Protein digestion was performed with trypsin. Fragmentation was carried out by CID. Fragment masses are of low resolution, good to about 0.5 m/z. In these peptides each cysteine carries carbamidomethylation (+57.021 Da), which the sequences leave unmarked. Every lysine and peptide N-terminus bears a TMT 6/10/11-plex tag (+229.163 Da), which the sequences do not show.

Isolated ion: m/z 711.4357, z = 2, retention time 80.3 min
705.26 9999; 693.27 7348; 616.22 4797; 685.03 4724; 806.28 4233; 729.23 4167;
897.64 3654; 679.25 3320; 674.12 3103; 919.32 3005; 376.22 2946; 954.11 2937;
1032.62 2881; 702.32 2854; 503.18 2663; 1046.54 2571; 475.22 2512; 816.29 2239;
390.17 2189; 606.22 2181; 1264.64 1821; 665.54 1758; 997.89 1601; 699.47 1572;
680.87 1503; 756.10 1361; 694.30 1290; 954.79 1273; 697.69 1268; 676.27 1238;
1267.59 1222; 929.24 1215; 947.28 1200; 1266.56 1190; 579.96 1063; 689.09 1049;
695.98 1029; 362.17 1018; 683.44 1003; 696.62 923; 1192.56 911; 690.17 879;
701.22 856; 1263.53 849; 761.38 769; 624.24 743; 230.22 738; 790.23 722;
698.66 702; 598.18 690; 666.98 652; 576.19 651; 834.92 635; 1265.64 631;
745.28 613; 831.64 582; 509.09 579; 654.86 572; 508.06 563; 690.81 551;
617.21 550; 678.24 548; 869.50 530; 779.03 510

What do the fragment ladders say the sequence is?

With m/z 711.4357 and charge 2+, the precursor has a neutral mass of 1420.857 Da.

From the C-terminus, the y series, with water plus one proton (19.018) as its origin:
y1 376.22: +357.20 = K(+229.16)
y3 606.22: +230.00 = a gap (could be D + D, or E + T, or M + V, in either order)
y4 693.27: +87.05 = S
y5 806.28: +113.01 = L/I
y6 919.32: +113.04 = L/I
y7 1032.62: +113.30 = L/I
From the last y ion to the whole peptide (MH+): 389.24 = C(+57.02) with the terminal +229.16

b ions, from the N-terminus, starting at a proton (1.007):
b1 390.17: +389.16 = C(+57.02) with the terminal +229.16
b2 503.18: +113.01 = L/I
b3 616.22: +113.04 = L/I
b4 729.23: +113.01 = L/I
b5 816.29: +87.06 = S
b6 947.28: +130.99 = M
b7 1046.54: +99.26 = V
Delta (MH+ - H2O - last b): 357.31 = K(+229.16)

Calculated mass 1420.855 Da; matched peptide CLLLSMVK. The ladders do not distinguish L from I.

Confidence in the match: 0.99
Identified fragments: y1 376.22, y3 606.22, y4 693.27, y5 806.28, y6 919.32, y7 1032.62, b1 390.17, b2 503.18, b3 616.22, b4 729.23, b5 816.29, b6 947.28, b7 1046.54, y4-NH3 676.27, b3-H2O 598.18, b6-H2O 929.24, a1 362.17, y2 or a2 475.22, precursor-H2O²⁺ 702.32, b3 iso1 617.21, y4 iso1 694.30